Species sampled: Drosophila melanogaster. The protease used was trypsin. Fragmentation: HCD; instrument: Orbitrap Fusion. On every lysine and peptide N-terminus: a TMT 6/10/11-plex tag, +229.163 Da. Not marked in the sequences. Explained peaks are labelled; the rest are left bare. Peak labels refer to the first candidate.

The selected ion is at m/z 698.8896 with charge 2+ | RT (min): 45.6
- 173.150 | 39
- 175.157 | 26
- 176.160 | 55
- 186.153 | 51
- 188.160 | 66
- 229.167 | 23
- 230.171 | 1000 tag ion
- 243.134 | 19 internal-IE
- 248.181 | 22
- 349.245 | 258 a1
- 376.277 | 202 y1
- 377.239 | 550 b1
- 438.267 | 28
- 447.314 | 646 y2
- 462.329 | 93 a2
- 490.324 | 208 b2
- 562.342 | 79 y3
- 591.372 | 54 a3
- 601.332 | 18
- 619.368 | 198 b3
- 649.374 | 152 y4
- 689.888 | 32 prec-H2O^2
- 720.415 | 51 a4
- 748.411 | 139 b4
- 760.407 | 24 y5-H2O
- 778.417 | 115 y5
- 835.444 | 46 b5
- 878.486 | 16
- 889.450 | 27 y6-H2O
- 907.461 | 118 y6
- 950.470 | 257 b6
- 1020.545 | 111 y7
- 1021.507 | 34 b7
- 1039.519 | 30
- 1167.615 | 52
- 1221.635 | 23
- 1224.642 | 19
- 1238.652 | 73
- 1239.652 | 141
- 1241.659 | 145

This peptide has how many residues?
The peptide is 8 residues long.

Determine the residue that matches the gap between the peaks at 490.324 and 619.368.
Delta = 129.044; match: glutamate (E) (residue mass 129.043).

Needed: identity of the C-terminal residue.
K, that is, lysine.

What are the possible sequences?
FIEESDAK
Posterior probability: 99%

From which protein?
ABC-type glutathione-S-conjugate transporter (MRP, Q7KTC0), residues 1191 to 1198.

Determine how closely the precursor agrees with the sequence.
theoretical_mz=698.8898; error=-0.4 ppm.

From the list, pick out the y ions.
y1, y2, y3, y4, y5, y6 and y7.